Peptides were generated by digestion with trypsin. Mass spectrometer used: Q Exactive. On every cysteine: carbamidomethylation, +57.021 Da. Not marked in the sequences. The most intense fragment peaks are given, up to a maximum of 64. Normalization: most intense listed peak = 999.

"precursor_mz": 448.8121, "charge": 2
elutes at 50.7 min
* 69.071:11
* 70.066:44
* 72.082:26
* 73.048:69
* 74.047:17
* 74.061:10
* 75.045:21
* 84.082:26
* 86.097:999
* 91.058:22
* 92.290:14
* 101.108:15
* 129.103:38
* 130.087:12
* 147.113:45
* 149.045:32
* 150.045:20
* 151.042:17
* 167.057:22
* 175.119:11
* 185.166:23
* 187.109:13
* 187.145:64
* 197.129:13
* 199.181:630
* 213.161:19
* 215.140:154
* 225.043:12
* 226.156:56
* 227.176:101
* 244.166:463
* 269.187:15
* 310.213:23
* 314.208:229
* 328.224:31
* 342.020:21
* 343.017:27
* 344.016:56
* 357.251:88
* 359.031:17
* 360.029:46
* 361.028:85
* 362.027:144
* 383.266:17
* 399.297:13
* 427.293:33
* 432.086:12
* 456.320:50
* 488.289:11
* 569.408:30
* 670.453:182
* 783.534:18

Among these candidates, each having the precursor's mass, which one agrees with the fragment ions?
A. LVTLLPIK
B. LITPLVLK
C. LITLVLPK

Answer: C
Match counts for b and y ions: 6 for A, 6 for B and 9 for C.

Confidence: 99%
What each peak is:
ion	m/z
immonium P	70.066
immonium V	72.082
immonium T	74.061
immonium K-NH3	84.082
immonium L/I	86.097
immonium K	101.108
y1-H2O	129.103
y1-NH3	130.087
y1	147.113
LV-CO internal	185.166
IT-CO internal	187.145
IT-H2O internal	197.129
a2	199.181
LV internal	213.161
IT internal	215.140
y2-H2O	226.156
b2	227.176
y2	244.166
b3-H2O	310.213
TLV internal	314.208
b3	328.224
y3	357.251
y7-H2O²⁺	383.266
ITLV internal	427.293
y4	456.320
y5	569.408
y6	670.453
y7	783.534